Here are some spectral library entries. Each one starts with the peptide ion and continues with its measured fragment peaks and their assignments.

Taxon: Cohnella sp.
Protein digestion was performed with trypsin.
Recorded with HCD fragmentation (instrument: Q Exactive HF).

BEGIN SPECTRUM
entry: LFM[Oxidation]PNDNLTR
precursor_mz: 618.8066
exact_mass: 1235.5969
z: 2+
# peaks
101.072 ... 31
110.072 ... 52
120.081 ... 193 [imm(F)]
128.107 ... 39
129.102 ... 237
130.087 ... 62
134.993 ... 104
136.076 ... 69
143.118 ... 28
145.569 ... 27
147.113 ... 107
169.098 ... 36
171.113 ... 54
173.128 ... 26
175.120 ... 123 [y(1)]
178.054 ... 38
185.093 ... 30
189.086 ... 26
201.122 ... 35
204.135 ... 35
210.026 ... 43
214.087 ... 86
215.139 ... 49 [int(LT)]
217.676 ... 66
226.120 ... 34
233.165 ... 210 [a(2)]
235.148 ... 34
246.182 ... 57
261.159 ... 193 [b(2)]
276.166 ... 41 [y(2)]
295.112 ... 56 [int(FM[Oxidation])]
303.527 ... 95
305.183 ... 133
341.181 ... 37
366.142 ... 45
372.179 ... 25
373.180 ... 50
404.249 ... 56
408.197 ... 89 [b(3)]
415.211 ... 51 [y(7)²⁺]
416.260 ... 38
456.732 ... 158 [y(8)-CH4SO²⁺]
479.727 ... 47 [y(8)-H2O²⁺]
480.221 ... 68 [y(8)-NH3²⁺]
488.730 ... 172 [y(8)²⁺]
503.294 ... 82 [y(4)]
554.255 ... 33 [int(PNDNL)]
586.808 ... 124 [p-CH4SO²⁺]
601.282 ... 51 [b(5)-H2O]
601.379 ... 40
609.312 ... 64
610.325 ... 53
705.372 ... 31
732.363 ... 49 [y(6)]
758.425 ... 43
812.388 ... 48 [y(7)-NH3]
829.416 ... 999 [y(7)]
848.162 ... 30
912.449 ... 103 [y(8)-CH4SO]
935.483 ... 29
976.459 ... 111 [y(8)]
1206.382 ... 35
END SPECTRUM
Confidence in the match: 99%

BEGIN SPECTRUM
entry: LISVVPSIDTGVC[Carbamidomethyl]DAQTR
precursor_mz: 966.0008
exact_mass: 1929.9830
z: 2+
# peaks
101.071 ... 14 [imm(Q)]
120.081 ... 16
129.102 ... 14
136.076 ... 29
147.113 ... 16
157.134 ... 32
157.733 ... 40
157.845 ... 32
159.113 ... 33 [int(SV-CO)]
175.120 ... 41 [y(1)]
178.053 ... 13
185.092 ... 30 [int(PS)]
185.129 ... 48
187.108 ... 85 [int(SV)]
187.145 ... 27
197.129 ... 13 [int(VP)]
199.145 ... 13 [int(VV)]
199.181 ... 110 [a(2)]
201.124 ... 21 [int(IS)]
213.160 ... 51
227.176 ... 166 [b(2)]
241.155 ... 22
242.150 ... 13
258.182 ... 14
262.152 ... 18
268.166 ... 76 [int(SVV-H2O)]
272.162 ... 16
276.166 ... 20 [y(2)]
280.165 ... 25 [int(PSI-H2O)]
281.224 ... 18
282.182 ... 51 [int(ISV-H2O)]
286.177 ... 212 [int(SVV)]
296.198 ... 173 [b(3)-H2O]
298.178 ... 18 [int(PSI)]
300.193 ... 44 [int(ISV)]
303.517 ... 40
314.208 ... 130 [b(3)]
326.244 ... 25
343.200 ... 15
353.255 ... 17
354.240 ... 20
367.273 ... 60
368.259 ... 20
371.265 ... 47
381.250 ... 126
385.281 ... 72 [a(4)]
395.266 ... 476 [b(4)-H2O]
399.261 ... 251 [int(ISVV)]
404.227 ... 14 [y(3)]
413.206 ... 36 [int(PSID)]
413.276 ... 212 [b(4)]
427.254 ... 18
449.315 ... 17
456.284 ... 14
466.340 ... 14
467.325 ... 26
475.262 ... 98 [y(4)]
484.350 ... 80 [a(5)]
494.335 ... 84 [b(5)-H2O]
512.346 ... 84 [b(5)]
567.301 ... 190
590.292 ... 22 [y(5)]
666.369 ... 19
670.340 ... 13
701.326 ... 30 [y(13)-H2O²⁺]
710.331 ... 279 [y(13)²⁺]
750.316 ... 54 [y(6)]
751.335 ... 20
753.404 ... 55
754.407 ... 62
759.866 ... 69 [y(14)²⁺]
802.370 ... 35
849.395 ... 19 [y(7)]
852.477 ... 47
853.475 ... 55
906.407 ... 51 [y(8)]
916.410 ... 22
948.440 ... 19
957.455 ... 16
958.548 ... 33
1007.461 ... 117 [y(9)]
1047.462 ... 28
1122.484 ... 116 [y(10)]
1153.612 ... 20
1154.611 ... 21
1155.596 ... 13
1163.559 ... 19
1220.593 ... 15
1235.573 ... 30 [y(11)]
1248.609 ... 13
1249.117 ... 40
1275.568 ... 16
1322.605 ... 44 [y(12)]
1401.635 ... 22 [y(13)-H2O]
1402.645 ... 29 [y(13)-NH3]
1419.656 ... 999 [y(13)]
1461.644 ... 17
1518.730 ... 90 [y(14)]
1704.820 ... 14 [y(16)]
1705.822 ... 23 [y(16) M+1]
END SPECTRUM
Confidence in the match: 99%

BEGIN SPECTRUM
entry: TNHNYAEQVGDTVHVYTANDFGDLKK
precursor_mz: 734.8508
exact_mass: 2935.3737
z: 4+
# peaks
101.071 ... 396 [imm(Q)]
102.055 ... 418 [imm(E)]
120.081 ... 337 [imm(F)]
129.066 ... 271
129.103 ... 471 [y(1)-H2O]
130.086 ... 169 [y(1)-NH3]
134.993 ... 521
136.076 ... 370 [imm(Y)]
147.113 ... 367 [y(1)]
178.053 ... 206
198.189 ... 145
203.018 ... 127
216.099 ... 292 [b(2)]
216.940 ... 435
240.099 ... 470
248.996 ... 144
303.509 ... 670
337.156 ... 255
369.140 ... 223
388.294 ... 175 [y(3)]
415.678 ... 216 [b(7)²⁺]
424.191 ... 135
471.199 ... 205 [b(8)-NH3²⁺]
479.705 ... 394 [b(8)²⁺]
528.272 ... 140
560.337 ... 149 [y(5)]
609.297 ... 188
620.816 ... 189
630.268 ... 185 [b(5)]
697.348 ... 229
701.300 ... 396 [b(6)]
707.416 ... 230 [y(6)]
716.868 ... 161
717.347 ... 396
725.857 ... 880
726.891 ... 528
754.384 ... 242 [y(13)²⁺]
798.395 ... 229
830.345 ... 342 [b(7)]
851.436 ... 283
854.436 ... 191 [y(15)²⁺]
912.439 ... 231
936.464 ... 242 [y(8)]
940.469 ... 999 [y(17)²⁺]
958.407 ... 445 [b(8)]
961.465 ... 179
964.519 ... 195
984.496 ... 231
989.996 ... 378 [y(18)²⁺]
1046.020 ... 194
1212.582 ... 186
1271.630 ... 215 [y(11)]
END SPECTRUM
Confidence in the match: 99%

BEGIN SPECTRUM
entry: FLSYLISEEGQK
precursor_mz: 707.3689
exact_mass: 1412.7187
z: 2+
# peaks
104.375 ... 19
120.081 ... 580 [imm(F)]
128.168 ... 18
129.102 ... 64 [y(1)-H2O]
130.086 ... 29 [y(1)-NH3]
134.994 ... 34
136.076 ... 73 [imm(Y)]
147.113 ... 58 [y(1)]
169.133 ... 19
175.119 ... 132
178.054 ... 18
185.165 ... 24
187.144 ... 94
197.129 ... 42
201.124 ... 40 [int(LS)]
213.160 ... 22
215.139 ... 84
216.099 ... 14
219.150 ... 20
221.130 ... 21
223.108 ... 67 [int(SY-CO)]
229.119 ... 25
231.114 ... 26
233.165 ... 999 [a(2)]
233.193 ... 21
244.093 ... 81
249.124 ... 40
249.159 ... 15 [int(YL-CO)]
251.103 ... 85 [int(SY)]
261.160 ... 565 [b(2)]
268.166 ... 21
277.154 ... 16 [int(YL)]
290.146 ... 21
296.197 ... 14 [int(LIS-H2O)]
303.505 ... 52
314.209 ... 19 [int(LIS)]
315.170 ... 19 [y(3)-NH3]
316.203 ... 22
318.182 ... 35
330.181 ... 92 [b(3)-H2O]
332.194 ... 82 [y(3)]
343.162 ... 14
344.151 ... 16
344.197 ... 192
346.176 ... 48 [int(LSY-H2O)]
348.192 ... 119 [b(3)]
362.207 ... 193
364.186 ... 92 [int(LSY)]
416.256 ... 18
425.239 ... 14
429.287 ... 44
433.280 ... 25
443.264 ... 29
447.298 ... 15
453.210 ... 55
457.281 ... 67
461.225 ... 66
465.253 ... 34
475.292 ... 31
477.271 ... 27 [int(LSYL)]
483.264 ... 22 [a(4)]
493.247 ... 74 [b(4)-H2O]
511.256 ... 36 [b(4)]
536.287 ... 18
546.359 ... 14
556.348 ... 25
568.272 ... 40
574.360 ... 14
582.253 ... 73
590.276 ... 68 [y(5)]
596.345 ... 24 [a(5)]
606.329 ... 28 [b(5)-H2O]
607.320 ... 14
624.342 ... 28 [b(5)]
638.811 ... 19
639.321 ... 18
641.799 ... 58
677.310 ... 307 [y(6)]
698.358 ... 56 [p-H2O²⁺]
698.850 ... 45 [p-NH3²⁺]
705.330 ... 46
711.294 ... 136
790.394 ... 345 [y(7)]
804.412 ... 18
822.332 ... 38
840.336 ... 407
875.435 ... 18
903.480 ... 225 [y(8)]
939.405 ... 460
1052.491 ... 198
1066.540 ... 129 [y(9)]
1071.562 ... 72
1072.553 ... 29
1135.542 ... 26
1153.555 ... 822
1163.509 ... 17
1266.648 ... 30 [y(11)]
1282.606 ... 17
1300.599 ... 56
1301.623 ... 42
END SPECTRUM
Confidence in the match: 99%

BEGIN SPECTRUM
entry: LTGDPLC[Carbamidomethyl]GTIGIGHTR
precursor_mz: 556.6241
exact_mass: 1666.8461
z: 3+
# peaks
102.055 ... 99
110.072 ... 216 [imm(H)]
112.113 ... 66
120.081 ... 280
120.377 ... 48
125.108 ... 63
128.107 ... 136
129.102 ... 354
130.087 ... 135
133.044 ... 107 [imm(C(cam))]
134.994 ... 254
136.076 ... 266
142.123 ... 160
143.118 ... 80 [int(IG-CO)]
147.113 ... 211
152.107 ... 151
155.118 ... 66
157.134 ... 53
159.077 ... 134 [int(TG)]
169.134 ... 106
170.095 ... 51
171.113 ... 67 [int(IG)]
173.129 ... 166
175.120 ... 218 [y(1)]
178.055 ... 112
183.150 ... 191 [int(PL-CO)]
184.075 ... 56
185.093 ... 66
185.129 ... 68
187.072 ... 82
187.144 ... 565 [a(2)]
197.130 ... 148 [b(2)-H2O]
199.144 ... 67
201.124 ... 56
210.026 ... 77
211.145 ... 308 [int(PL)]
215.139 ... 461 [b(2)]
216.727 ... 163
239.140 ... 80
249.123 ... 147
250.121 ... 64
254.151 ... 104 [b(3)-H2O]
258.150 ... 63
260.198 ... 64
265.118 ... 62
267.135 ... 123
270.110 ... 137 [int(GDP)]
272.168 ... 50
274.105 ... 85 [int(TGD)]
298.177 ... 171
303.516 ... 317
316.112 ... 67
320.683 ... 57 [y(6)²⁺]
355.198 ... 57
371.175 ... 150 [int(PLC[Carbamidomethyl])]
377.222 ... 68 [y(7)²⁺]
379.712 ... 110
387.189 ... 167 [b(4)]
413.221 ... 64 [y(3)]
427.896 ... 180
470.247 ... 407 [y(4)]
482.615 ... 52
496.283 ... 68
529.242 ... 58 [int(PLC[Carbamidomethyl]GT)]
533.756 ... 66
534.257 ... 73
536.271 ... 217 [y(10)²⁺]
538.276 ... 164
538.786 ... 164
547.285 ... 130
547.797 ... 81
583.336 ... 83 [y(5)]
590.327 ... 63
593.315 ... 67
597.331 ... 93 [b(6)]
623.318 ... 62 [y(6)-NH3]
632.338 ... 146 [y(12)-H2O²⁺]
640.353 ... 635 [y(6)]
641.343 ... 999 [y(12)²⁺]
664.363 ... 79
672.402 ... 128
700.442 ... 84
706.363 ... 56
707.396 ... 65
727.360 ... 157 [y(14)²⁺]
728.918 ... 78
743.437 ... 106
753.429 ... 165 [y(7)]
758.408 ... 174
777.891 ... 125 [y(15)²⁺]
820.379 ... 99
829.487 ... 167
842.507 ... 136
845.445 ... 210
846.469 ... 118
893.475 ... 82
897.431 ... 77 [b(9)-H2O]
911.507 ... 403 [y(9)]
978.537 ... 82
1071.533 ... 402 [y(10)]
END SPECTRUM
Confidence in the match: 99%